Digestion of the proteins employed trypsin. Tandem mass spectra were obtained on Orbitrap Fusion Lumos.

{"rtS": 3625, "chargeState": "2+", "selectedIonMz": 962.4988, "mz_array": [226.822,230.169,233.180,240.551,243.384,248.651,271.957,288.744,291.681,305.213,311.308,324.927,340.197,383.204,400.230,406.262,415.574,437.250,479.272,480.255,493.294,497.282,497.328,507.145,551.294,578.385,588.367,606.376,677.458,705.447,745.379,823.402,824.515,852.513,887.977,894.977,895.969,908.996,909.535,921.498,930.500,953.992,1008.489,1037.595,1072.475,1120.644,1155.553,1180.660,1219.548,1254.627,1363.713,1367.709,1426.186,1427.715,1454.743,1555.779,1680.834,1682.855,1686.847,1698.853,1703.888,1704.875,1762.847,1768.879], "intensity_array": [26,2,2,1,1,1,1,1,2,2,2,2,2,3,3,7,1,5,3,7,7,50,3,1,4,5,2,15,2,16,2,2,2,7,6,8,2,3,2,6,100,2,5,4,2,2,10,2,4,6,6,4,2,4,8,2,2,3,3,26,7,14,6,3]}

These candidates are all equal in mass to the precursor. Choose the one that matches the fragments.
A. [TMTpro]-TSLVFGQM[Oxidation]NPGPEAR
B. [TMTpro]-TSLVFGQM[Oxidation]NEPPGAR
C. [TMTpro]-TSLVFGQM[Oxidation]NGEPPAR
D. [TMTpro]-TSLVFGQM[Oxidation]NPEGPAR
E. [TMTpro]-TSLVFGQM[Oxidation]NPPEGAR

B, namely [TMTpro]-TSLVFGQM[Oxidation]NEPPGAR. In terms of matched b and y ions, the counts are 9 for A, 12 for B, 9 for C, 10 for D and 9 for E.

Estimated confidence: 99%
Marked peaks: 930.500 is p-CH4SO++ | 497.282 is y5 | 705.447 is b4 | 606.376 is b3 | 1155.553 is y11-CH4SO | 1454.743 is y14-CH4SO | 852.513 is b5 | 480.255 is y5-NH3 | 406.262 is b1 | 493.294 is b2 | 1254.627 is y12-CH4SO | 1363.713 is b10-CH4SO | 578.385 is a3 | 1008.489 is y10-CH4SO | 1037.595 is b7 | 1219.548 is y11 | 1427.715 is b10 | 1367.709 is y13-CH4SO | 400.230 is y4 | 383.204 is y4-NH3 | 1072.475 is y10 | 909.535 is b6 | 823.402 is y8-CH4SO | 824.515 is a5 | 305.213 is whole tag | 588.367 is b3-H2O | 953.992 is p-NH3++